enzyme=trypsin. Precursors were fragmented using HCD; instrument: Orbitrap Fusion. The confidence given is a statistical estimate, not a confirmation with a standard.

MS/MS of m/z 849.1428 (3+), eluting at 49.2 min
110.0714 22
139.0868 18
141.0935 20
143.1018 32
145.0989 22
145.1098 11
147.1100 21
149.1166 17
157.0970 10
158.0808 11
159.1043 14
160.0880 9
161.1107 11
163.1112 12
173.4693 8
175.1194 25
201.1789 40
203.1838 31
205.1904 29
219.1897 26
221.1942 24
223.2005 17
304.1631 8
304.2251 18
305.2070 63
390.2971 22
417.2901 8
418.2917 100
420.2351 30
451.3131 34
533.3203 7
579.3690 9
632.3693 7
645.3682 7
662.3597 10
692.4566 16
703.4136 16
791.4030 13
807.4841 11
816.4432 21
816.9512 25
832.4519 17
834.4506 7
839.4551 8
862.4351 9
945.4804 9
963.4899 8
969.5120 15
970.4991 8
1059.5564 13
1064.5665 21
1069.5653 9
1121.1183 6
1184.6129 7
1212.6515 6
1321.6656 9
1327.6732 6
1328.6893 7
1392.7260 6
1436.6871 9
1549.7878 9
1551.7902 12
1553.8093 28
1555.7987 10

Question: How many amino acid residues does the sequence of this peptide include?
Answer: Length: 14 residues.

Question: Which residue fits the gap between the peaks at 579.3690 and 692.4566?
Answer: Observed difference: 113.0876. Matching residue: leucine or isoleucine (L/I). Residue mass: 113.0841.

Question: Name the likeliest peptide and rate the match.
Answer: (itraq8)-IPEGEK(itraq8)VDFDDIQK(itraq8)
Probability correct: 0.99

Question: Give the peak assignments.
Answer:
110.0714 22 none
139.0868 18 none
141.0935 20 none
143.1018 32 none
145.0989 22 none
145.1098 11 none
147.1100 21 none
149.1166 17 none
157.0970 10 none
158.0808 11 none
159.1043 14 none
160.0880 9 none
161.1107 11 none
163.1112 12 none
173.4693 8 none
175.1194 25 none
201.1789 40 none
203.1838 31 none
205.1904 29 none
219.1897 26 none
221.1942 24 none
223.2005 17 none
304.1631 8 none
304.2251 18 none
305.2070 63 none
390.2971 22 a_1
417.2901 8 none
418.2917 100 b_1
420.2351 30 none
451.3131 34 y_1
533.3203 7 none
579.3690 9 y_2
632.3693 7 none
645.3682 7 none
662.3597 10 none
692.4566 16 y_3
703.4136 16 none
791.4030 13 none
807.4841 11 y_4
816.4432 21 none
816.9512 25 none
832.4519 17 none
834.4506 7 none
839.4551 8 none
862.4351 9 none
945.4804 9 none
963.4899 8 none
969.5120 15 none
970.4991 8 none
1059.5564 13 none
1064.5665 21 y_13++
1069.5653 9 y_6
1121.1183 6 none
1184.6129 7 y_7
1212.6515 6 none
1321.6656 9 none
1327.6732 6 none
1328.6893 7 none
1392.7260 6 none
1436.6871 9 none
1549.7878 9 none
1551.7902 12 none
1553.8093 28 none
1555.7987 10 none

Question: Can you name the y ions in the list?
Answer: y1, y2, y3, y4, y6, y7 and y13.

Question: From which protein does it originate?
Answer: Troponin T, fast skeletal muscle (TNNT3, Q75NG9), residues 61 to 74.

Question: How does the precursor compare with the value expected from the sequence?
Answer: Error in ppm: -5.4 (calculated m/z 849.1474).

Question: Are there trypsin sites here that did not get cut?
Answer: 1 (after K6).